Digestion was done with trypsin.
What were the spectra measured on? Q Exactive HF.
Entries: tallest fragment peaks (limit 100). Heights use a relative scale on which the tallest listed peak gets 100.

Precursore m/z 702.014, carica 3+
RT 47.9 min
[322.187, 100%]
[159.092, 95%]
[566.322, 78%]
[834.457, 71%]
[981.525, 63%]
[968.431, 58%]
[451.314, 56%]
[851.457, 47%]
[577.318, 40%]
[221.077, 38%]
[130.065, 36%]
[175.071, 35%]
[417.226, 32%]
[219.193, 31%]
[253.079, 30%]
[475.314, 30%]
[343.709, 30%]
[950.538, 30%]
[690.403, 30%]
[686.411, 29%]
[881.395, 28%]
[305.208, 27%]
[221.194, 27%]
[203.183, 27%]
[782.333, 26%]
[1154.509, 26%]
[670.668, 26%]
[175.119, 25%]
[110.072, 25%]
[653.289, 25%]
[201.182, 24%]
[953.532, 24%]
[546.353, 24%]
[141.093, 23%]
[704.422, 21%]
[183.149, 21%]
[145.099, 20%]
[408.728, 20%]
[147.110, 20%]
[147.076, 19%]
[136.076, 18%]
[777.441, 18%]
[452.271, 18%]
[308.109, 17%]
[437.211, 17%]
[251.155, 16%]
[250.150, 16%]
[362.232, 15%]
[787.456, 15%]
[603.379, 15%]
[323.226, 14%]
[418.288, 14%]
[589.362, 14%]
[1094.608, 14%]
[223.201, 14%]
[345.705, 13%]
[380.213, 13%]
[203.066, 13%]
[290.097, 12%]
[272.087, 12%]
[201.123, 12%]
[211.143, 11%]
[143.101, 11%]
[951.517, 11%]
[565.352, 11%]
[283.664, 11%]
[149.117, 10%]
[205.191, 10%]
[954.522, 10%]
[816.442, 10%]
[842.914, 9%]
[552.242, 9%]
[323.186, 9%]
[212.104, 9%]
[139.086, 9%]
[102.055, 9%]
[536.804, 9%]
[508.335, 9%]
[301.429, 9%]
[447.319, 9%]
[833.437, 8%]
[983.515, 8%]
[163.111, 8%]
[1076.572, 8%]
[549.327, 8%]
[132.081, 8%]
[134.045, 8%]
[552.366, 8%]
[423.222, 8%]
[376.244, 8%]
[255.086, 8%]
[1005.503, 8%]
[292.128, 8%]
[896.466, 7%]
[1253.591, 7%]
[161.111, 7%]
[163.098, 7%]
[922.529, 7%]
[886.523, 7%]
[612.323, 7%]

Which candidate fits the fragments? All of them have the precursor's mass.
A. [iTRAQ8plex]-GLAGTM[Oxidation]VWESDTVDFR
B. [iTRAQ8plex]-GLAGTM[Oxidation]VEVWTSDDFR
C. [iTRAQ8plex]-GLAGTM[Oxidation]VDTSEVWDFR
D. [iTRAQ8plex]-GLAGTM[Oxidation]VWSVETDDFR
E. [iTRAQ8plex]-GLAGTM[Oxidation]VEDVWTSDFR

Answer: D
Compare the matched b and y ions: 13 for A, 13 for B, 12 for C, 17 for D and 12 for E.

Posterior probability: 99%
Annotated peaks: y_1 at 175.12 | y_2 at 322.19 | y_3 at 437.21 | y_4 at 552.24 | y_5 at 653.29 | y_6 at 782.33 | y_7 at 881.40 | y_8 at 968.43 | y_9 at 1154.51 | y_10 at 1253.59 | b_1 at 362.23 | b_2 at 475.31 | b_3 at 546.35 | b_4 at 603.38 | b_5 at 704.42 | b_6 at 851.46 | b_7 at 950.54 | b_5-H2O at 686.41 | b_6-CH4SO at 787.46 | b_6-H2O at 833.44 | a_2 at 447.32 | a_7 at 922.53 | imm E at 102.06 | imm W at 159.09